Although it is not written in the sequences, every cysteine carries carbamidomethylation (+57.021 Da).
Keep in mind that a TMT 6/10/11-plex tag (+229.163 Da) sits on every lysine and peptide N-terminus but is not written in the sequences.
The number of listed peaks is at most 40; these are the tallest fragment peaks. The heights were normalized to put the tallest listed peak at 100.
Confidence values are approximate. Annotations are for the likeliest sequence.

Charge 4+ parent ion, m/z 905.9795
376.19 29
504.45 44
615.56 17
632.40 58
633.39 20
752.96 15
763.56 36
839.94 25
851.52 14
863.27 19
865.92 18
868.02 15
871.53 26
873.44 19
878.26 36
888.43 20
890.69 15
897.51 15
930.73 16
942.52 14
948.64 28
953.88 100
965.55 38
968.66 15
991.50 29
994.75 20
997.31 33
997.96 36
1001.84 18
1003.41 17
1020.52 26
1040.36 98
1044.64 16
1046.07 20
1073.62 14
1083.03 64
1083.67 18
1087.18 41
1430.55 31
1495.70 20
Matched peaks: 376.19 = y1 | 504.45 = y2 | 632.40 = y3 | 763.56 = y4 | 994.75 = y15 2+ | 868.02 = y20 3+ | 930.73 = y22 3+ | 1020.52 = b8 | 1087.18 = b18 2+ | 1495.70 = b25 2+ | 633.39 = y3 13C
Top candidate: FDGILGMGYPH(ox)ISVNNVLPVFDNLMQQK
Reliability: 15%
Other possibilities: FDGILGM(ox)GYPHISVNNVLPVFDNLMQQK - 15%; FDGILGMGYP(ox)HISVNNVLPVFDNLMQQK - 10%; other - 60%
Same sequence; the site is what is uncertain.
Observed mass: 3619.889 Da

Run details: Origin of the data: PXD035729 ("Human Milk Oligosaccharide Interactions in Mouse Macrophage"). The biological material was derived from Mus musculus. Photoactivatable diazirine-alkyne probes derived from human milk oligosaccharides were used to capture, enrich and identify their protein binding partners in live RAW264.7 mouse macrophages. Probe-crosslinked proteins were enriched and quantified by TMT multiplexing, comparing four HMO probes against a control probe and, for the 3'-sialyllactose probe, competition with excess free 3'-sialyllactose. The sample: strain: RAW 264.7; material: macrophage cells; extract: streptavidin enrichment of probe-crosslinked proteins. Peptides were produced with trypsin as the protease. Note that fragmentation was by CID. Fragment masses are of low resolution, good to about 0.5 m/z.